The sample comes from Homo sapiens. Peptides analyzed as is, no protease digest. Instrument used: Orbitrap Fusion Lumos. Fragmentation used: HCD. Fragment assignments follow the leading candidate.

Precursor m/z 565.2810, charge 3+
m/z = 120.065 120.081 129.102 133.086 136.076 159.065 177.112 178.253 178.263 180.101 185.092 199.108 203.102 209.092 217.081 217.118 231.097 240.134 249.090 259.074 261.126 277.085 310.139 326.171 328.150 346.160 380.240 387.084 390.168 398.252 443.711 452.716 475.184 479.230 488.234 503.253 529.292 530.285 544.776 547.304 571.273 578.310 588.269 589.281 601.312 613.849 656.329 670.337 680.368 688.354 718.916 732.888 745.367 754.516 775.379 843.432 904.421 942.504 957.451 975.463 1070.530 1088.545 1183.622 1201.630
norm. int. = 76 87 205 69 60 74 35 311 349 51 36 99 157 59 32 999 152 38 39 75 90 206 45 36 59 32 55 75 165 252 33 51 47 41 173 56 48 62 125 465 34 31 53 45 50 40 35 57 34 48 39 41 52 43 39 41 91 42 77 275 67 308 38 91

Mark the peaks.
120.065 y1 +T
217.118 y2 +P
346.160 y3 +E
231.097 b2 +TE
488.234 b4 +EK
589.281 b5 +T
688.354 b6 +V
775.379 b7 +S
904.421 b8 +E
452.716 b8++
975.463 b9 +A
1088.545 b10 +L
544.776 b10++
1201.630 b11 +L
601.312 b11++
199.108 y2-H2O
328.150 y3-H2O
475.184 y4-H2O
588.269 y5-H2O
571.273 b5-H2O
670.337 b6-H2O
443.711 b8-H2O++
957.451 b9-H2O
479.230 b9-H2O++
1070.530 b10-H2O
1183.622 b11-H2O
203.102 a2
217.081 int SE
249.090 int M(+15.99)E-CO
259.074 int M(+15.99)E-H2O
261.126 int LM(+15.99)
277.085 int M(+15.99)E
390.168 int LM(+15.99)E
503.253 int LLM(+15.99)E

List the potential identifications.
TEEKTVSEALLM(+15.99)EPT
Match confidence: firm
Other possibilities: n/a

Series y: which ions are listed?
y1, y2 and y3.